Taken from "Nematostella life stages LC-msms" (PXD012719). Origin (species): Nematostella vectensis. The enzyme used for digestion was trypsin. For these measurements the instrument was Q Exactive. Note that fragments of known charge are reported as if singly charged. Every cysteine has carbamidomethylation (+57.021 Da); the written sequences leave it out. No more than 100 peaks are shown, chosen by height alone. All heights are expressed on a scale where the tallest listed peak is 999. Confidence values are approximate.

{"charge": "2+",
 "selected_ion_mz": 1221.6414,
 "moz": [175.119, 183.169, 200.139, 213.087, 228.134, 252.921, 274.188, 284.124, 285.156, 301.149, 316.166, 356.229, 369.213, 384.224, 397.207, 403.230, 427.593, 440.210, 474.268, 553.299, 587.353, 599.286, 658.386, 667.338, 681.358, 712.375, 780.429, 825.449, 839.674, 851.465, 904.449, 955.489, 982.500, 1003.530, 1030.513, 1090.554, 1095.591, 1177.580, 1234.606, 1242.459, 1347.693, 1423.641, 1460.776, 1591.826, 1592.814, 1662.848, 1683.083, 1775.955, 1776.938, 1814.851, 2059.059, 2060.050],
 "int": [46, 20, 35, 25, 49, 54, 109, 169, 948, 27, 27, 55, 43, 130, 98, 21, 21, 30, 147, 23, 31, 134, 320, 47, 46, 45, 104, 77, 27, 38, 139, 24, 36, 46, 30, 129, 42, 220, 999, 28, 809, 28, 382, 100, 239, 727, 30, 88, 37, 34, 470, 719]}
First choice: GVQVPDAIAMIIGSSVMDAIAEVR
Estimated confidence: confident, 99%
Modified residues: none
Calculated monoisotopic mass: 2441.2658 Da
Mass error: +1.0 ppm
Cleavages seen: 18 of 23
Protein: Coactosin-like protein (NEMVEDRAFT_v1g199483, A7RMX1)
Residues: 175-198
Taxon: Nematostella vectensis
Measured neutral mass: 2441.268 Da
Order not fixed by the main ion series: G1-Q3, P5-A7, M17-D18
Annotation: 175.119 is y(1), 200.139 is int VQ-CO, 213.087 is int PD, 228.134 is int VQ, 274.188 is y(2), 284.124 is int PDA, 285.156 is b(3), 356.229 is a(4), 384.224 is b(4), 397.207 is int PDAI, 403.230 is y(3), 474.268 is y(4), 587.353 is y(5), 599.286 is int PDAIAM, 658.386 is y(6), 667.338 is b(7), 780.429 is b(8), 851.465 is b(9), 904.449 is y(8), 982.500 is b(10), 1003.530 is y(9), 1090.554 is y(10), 1095.591 is b(11), 1177.580 is y(11), 1234.606 is y(12), 1347.693 is y(13), 1460.776 is y(14), 1591.826 is y(15), 1662.848 is y(16), 1775.955 is y(17), 2059.059 is y(20), 2060.050 is y(20)+i